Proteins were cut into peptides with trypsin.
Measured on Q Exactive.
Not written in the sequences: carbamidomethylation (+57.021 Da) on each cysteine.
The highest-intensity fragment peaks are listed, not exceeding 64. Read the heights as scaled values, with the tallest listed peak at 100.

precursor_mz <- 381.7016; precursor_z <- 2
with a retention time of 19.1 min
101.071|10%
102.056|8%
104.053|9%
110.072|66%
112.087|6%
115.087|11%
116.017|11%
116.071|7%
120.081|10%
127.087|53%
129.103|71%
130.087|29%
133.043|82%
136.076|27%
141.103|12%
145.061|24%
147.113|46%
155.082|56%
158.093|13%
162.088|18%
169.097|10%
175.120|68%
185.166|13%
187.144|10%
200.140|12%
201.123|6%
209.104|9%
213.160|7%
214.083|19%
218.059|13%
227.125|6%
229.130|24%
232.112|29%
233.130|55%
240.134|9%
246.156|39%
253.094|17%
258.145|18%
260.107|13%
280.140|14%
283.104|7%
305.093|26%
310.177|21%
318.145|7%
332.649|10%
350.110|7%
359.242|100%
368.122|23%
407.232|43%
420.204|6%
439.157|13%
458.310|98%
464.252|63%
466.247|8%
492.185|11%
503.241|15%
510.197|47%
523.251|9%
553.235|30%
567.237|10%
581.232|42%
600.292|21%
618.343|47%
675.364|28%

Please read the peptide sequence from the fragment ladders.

Given a precursor m/z of 381.7016 and a charge of 2+, the neutral mass equals 761.389 Da.

The y ions, taken from the C-terminus, build up from water plus a proton (19.018):
y1 175.120: +156.102 = R
y2 246.156: +71.036 = A
y3 359.242: +113.086 = L/I
y4 458.310: +99.068 = V
y5 618.343: +160.033 = C(+57.02)
y6 675.364: +57.021 = G
Step from the last y ion to MH+: 87.03 = S

The b ladder begins at 1.007 (a proton) and is read from the N-terminus:
b2 145.061: +144.054 = a gap (could be G + S, in either order)
b3 305.093: +160.032 = C(+57.02)

The assignment is SGCVIAR, and calculation gives its mass as 761.385 Da. Note that the steps do not separate L from I.

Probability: 0.99
Peaks accounted for: 359.242 [y3], 458.310 [y4], 133.043 [immonium C(cam)], 175.120 [y1], 618.343 [y5], 246.156 [y2], 675.364 [y6], 305.093 [b3], 229.130 [y2-NH3], 145.061 [b2], 158.093 [y1-NH3], 112.087 [immonium R-NH3]